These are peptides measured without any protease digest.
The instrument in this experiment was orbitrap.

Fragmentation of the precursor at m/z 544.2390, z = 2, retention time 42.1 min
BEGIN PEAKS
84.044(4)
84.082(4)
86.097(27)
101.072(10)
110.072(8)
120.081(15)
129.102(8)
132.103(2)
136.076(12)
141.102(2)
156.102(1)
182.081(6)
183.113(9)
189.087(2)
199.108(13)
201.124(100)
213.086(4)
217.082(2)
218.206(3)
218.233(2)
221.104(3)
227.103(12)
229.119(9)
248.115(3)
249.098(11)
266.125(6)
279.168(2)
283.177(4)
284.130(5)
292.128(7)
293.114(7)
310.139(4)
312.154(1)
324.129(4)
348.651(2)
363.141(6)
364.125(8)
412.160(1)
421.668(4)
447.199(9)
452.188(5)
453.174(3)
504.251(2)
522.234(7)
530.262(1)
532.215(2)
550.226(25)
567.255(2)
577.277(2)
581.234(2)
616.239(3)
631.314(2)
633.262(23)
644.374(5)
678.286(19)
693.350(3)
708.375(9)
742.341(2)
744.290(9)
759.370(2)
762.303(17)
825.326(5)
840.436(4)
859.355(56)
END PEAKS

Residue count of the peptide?
The peptide is 9 residues long.

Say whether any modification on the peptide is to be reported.
The answer is no.

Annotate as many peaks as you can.
a2 201.124; y7 859.355; Imm-L/I 86.097; int(PEGEH) 550.226; y5 633.262; int(PEGEHQ) 678.286; y6 762.303; int(PE-CO) 199.108; int(PE) 227.103; Imm-Y 136.076; Imm-Q 101.072; y3 447.199; b2 229.119; y6-H2O 744.290; Imm-H 110.072; y2-H2O 292.128; y2-NH3 293.114; y1 182.081; int(HQ) 266.125; int(GEHQ) 452.188; int(GEH) 324.129; y2 310.139; y7-NH3++ 421.668; Imm-E-H2O 84.044; int(EGEH) 453.174; y5-NH3 616.239

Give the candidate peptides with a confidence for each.
DLPEGEHQY - very high